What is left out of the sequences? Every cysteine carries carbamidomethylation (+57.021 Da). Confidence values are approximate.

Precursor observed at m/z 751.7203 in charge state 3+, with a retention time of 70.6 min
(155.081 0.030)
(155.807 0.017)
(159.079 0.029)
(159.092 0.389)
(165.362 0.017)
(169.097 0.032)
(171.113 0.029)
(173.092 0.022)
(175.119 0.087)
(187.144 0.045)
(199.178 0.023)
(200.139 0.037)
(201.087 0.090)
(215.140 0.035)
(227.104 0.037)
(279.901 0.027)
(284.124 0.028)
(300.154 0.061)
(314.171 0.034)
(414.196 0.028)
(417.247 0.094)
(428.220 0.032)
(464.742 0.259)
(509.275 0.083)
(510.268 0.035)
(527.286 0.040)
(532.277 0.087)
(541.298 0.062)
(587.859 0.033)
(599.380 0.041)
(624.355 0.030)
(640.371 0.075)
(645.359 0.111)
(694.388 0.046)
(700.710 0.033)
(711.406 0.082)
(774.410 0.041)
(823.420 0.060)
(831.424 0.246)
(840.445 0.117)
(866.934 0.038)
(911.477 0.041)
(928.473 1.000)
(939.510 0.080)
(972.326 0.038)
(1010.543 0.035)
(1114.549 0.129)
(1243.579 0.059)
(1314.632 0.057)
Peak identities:
  175.119 y1+ +R
  417.247 y3+ +LE
  532.277 y4+ +D
  645.359 y5+ +I
  774.410 y6+ +E
  831.424 y7+ +G
  928.473 y8+ +P
  464.742 y8++
  1114.549 y9+ +W
  1243.579 y10+ +E
  1314.632 y11+ +A
  201.087 b2+ +EA
  300.154 b3+ +V
  414.196 b4+ +N
  527.286 b5+ +I
  640.371 b6+ +L
  711.406 b7+ +A
  840.445 b8+ +E
  939.510 b9+ +V
  1010.543 b10+ +A
  314.171 y5-H2O++
  911.477 y16-H2O++
  509.275 b5-H2O+
  694.388 b7-NH3+
  823.420 b8-NH3+
  173.092 a2+
  155.081 internal-PG
  171.113 internal-AV
  284.124 internal-PGE
  159.092 imm W
Ranked matches:
1. EAVNILAEVAEWPGEIDLER | high, 99%
Elemental formula: C100H157N25O34
Mass error: +2.9 ppm
Explained intensity: 85%
Cleavages seen: 17 of 19
Organism: Anaerostipes caccae

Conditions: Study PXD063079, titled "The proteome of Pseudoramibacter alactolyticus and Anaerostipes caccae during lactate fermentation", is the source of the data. The study's record names Anaerostipes caccae and Pseudoramibacter alactolyticus. Sample conditions: material: cells; time: mid-exponential phase. The proteins were cleaved with trypsin. Setup: Q Exactive, HCD.